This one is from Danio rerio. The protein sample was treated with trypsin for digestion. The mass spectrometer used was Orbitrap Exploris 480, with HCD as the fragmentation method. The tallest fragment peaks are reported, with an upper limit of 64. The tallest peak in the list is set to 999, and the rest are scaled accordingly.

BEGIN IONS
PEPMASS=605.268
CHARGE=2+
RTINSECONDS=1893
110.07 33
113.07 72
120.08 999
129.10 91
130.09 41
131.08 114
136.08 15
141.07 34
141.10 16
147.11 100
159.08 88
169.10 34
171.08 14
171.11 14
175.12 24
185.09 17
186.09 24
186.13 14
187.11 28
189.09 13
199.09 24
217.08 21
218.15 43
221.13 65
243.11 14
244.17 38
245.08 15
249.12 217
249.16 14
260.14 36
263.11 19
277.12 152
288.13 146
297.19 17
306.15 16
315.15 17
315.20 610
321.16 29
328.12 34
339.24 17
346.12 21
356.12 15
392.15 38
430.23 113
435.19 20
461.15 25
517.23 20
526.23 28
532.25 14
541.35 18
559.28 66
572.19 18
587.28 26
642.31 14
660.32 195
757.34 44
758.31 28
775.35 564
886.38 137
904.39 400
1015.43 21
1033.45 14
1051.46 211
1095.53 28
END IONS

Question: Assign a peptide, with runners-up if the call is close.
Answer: GTFEDTEDPAK
Conf.: firm
Other candidates: nothing close

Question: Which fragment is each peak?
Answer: 147.11 [y1]; 218.15 [y2]; 315.20 [y3]; 430.23 [y4]; 559.28 [y5]; 660.32 [y6]; 775.35 [y7]; 904.39 [y8]; 1051.46 [y9]; 526.23 [y9^2+]; 159.08 [b2]; 306.15 [b3]; 435.19 [b4]; 129.10 [y1-H2O]; 130.09 [y1-NH3]; 297.19 [y3-H2O]; 642.31 [y6-H2O]; 757.34 [y7-H2O]; 758.31 [y7-NH3]; 886.38 [y8-H2O]; 1033.45 [y9-H2O]; 517.23 [y9-H2O^2+]; 141.07 [b2-H2O]; 288.13 [b3-H2O]; 131.08 [a2]; 141.10 [internal PA-CO]; 169.10 [internal PA]; 189.09 [internal DT-CO]; 217.08 [internal DT]; 221.13 [internal TF-CO]; 245.08 [internal ED]; 249.12 [internal TF]; 277.12 [internal FE]; 346.12 [internal EDT]; 392.15 [internal FED]; 461.15 [internal DTED]; 120.08 [imm. F]